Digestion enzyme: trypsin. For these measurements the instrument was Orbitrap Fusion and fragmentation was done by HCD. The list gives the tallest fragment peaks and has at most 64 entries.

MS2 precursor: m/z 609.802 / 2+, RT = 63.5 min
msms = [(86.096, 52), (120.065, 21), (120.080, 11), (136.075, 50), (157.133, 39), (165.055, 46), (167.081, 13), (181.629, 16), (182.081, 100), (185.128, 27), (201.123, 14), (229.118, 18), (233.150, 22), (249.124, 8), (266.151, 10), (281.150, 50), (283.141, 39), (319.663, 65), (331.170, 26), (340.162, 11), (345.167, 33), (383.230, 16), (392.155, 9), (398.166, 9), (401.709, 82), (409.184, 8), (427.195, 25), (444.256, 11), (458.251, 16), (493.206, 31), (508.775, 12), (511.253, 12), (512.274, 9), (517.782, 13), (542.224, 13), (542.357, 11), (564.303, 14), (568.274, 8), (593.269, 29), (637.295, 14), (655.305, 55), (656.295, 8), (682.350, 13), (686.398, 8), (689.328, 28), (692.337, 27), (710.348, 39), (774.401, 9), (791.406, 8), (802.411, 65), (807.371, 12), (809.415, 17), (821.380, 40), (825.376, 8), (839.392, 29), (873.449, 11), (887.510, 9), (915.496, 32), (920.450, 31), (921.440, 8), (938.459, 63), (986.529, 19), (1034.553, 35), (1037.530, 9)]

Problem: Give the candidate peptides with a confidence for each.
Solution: IDPGQGSPSVVY
Match probability: 99%

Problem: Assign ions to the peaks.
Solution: y1+ 182.081 | b10+ 938.459 | b7+ 655.305 | imm(L/I) 86.096 | y2+ 281.150 | imm(Y) 136.075 | b9-H2O+ 821.380 | internal PGQ 283.141 | b10-H2O+ 920.450 | b9+ 839.392 | internal PGQGS 427.195 | b2+ 229.118 | internal PSVV 383.230 | b7-H2O+ 637.295 | a2+ 201.123 | y5+ 564.303 | b5+ 511.253 | internal PGQG 340.162 | internal DPGQ 398.166 | b11+ 1037.530 | b6+ 568.274 | b10-NH3+ 921.440